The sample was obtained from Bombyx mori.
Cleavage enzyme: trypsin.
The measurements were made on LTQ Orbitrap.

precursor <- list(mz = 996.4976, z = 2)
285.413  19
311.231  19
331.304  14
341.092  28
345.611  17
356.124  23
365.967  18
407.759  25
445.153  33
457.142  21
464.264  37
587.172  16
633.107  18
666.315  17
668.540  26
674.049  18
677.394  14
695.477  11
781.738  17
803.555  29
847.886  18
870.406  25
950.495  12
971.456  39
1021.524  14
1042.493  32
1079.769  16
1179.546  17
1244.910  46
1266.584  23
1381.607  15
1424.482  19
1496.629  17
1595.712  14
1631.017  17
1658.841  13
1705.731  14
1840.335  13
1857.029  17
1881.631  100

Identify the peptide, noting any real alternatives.
ALLVVDDSHATGFFGETGR
Confidence: confident

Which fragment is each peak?
666.315 y6, 870.406 y8, 971.456 y9, 1042.493 y10, 1179.546 y11, 1266.584 y12, 1381.607 y13, 1496.629 y14, 1595.712 y15, 847.886 y16++, 950.495 b9, 1021.524 b10

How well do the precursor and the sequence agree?
The computed m/z is 996.4947; the error is therefore +2.9 ppm.

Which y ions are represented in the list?
y6, y8, y9, y10, y11, y12, y13, y14, y15 and y16.